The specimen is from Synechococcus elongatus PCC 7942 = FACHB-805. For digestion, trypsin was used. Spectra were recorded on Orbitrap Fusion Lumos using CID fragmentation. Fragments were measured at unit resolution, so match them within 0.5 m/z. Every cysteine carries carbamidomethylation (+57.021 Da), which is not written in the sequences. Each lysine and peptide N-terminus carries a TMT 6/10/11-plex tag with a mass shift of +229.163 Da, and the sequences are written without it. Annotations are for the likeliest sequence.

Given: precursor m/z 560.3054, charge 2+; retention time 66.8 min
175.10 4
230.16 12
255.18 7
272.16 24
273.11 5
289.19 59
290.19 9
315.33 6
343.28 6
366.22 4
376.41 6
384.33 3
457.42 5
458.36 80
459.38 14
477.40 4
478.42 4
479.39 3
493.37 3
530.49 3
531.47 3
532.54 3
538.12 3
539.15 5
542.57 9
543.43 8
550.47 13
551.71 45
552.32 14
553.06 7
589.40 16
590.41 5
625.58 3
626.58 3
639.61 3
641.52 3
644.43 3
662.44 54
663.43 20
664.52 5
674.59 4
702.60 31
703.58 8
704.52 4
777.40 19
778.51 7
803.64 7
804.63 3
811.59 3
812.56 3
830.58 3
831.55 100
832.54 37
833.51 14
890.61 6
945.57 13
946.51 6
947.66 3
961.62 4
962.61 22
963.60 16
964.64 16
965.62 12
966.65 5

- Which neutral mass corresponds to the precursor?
  The m/z less the proton mass (1.00728), all multiplied by 2, is 1118.596 Da.

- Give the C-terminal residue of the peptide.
  The residue is arginine (R).

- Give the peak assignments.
  175.10 y1, 272.16 y2-NH3, 289.19 y2, 315.33 a1, 343.28 b1, 458.36 b2, 459.38 b2 M+1, 551.71 parent-H2O²⁺, 589.40 b3, 590.41 b3 M+1, 644.43 y5-H2O, 662.44 y5, 663.43 y5 M+1, 702.60 b4, 703.58 b4 M+1, 777.40 y6, 778.51 y6 M+1, 831.55 b5, 832.54 b5 M+1, 945.57 b6, 946.51 b6 M+1

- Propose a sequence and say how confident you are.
  IDMIENR
Estimated probability: 99%

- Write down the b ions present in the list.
  b1, b2, b3, b4, b5 and b6.

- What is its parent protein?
  Argininosuccinate synthase (argG, Q31SC8), residues 258 to 264.